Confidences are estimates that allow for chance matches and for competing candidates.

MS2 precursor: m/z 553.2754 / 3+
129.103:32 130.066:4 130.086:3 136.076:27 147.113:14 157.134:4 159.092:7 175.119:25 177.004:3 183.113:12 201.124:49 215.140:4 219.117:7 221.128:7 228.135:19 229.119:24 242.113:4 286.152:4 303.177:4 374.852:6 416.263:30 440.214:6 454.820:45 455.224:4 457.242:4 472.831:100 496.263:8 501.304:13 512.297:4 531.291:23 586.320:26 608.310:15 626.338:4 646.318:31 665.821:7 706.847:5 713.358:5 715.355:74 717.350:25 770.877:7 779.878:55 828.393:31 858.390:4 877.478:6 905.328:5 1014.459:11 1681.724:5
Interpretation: VEVDRDNLADDLQR (confident, 99%)
PTMs: none | Calculated monoisotopic mass: 1656.8067 Da | Matched intensity: 53% | Bond coverage: 11 of 13 | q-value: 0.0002 | Source protein: Vimentin-1/2 (vim1, P24789) | Protein positions: 164-177 | Species: Xenopus laevis | Measured neutral mass: 1656.804 Da
Assignments:
175.119: y1
303.177: y2
416.263: y3
531.291: y4
646.318: y5
717.350: y6
608.310: y10(2+)
665.821: y11(2+)
715.355: y12(2+)
779.878: y13(2+)
229.119: b2
828.393: b7
286.152: y2-NH3
706.847: y12-NH3(2+)
770.877: y13-H2O(2+)
201.124: a2
228.135: NL internal

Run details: The biological source of the sample is Xenopus laevis. Enzymatic digestion was performed using trypsin. The experiment used Q Exactive Plus as its mass spectrometer.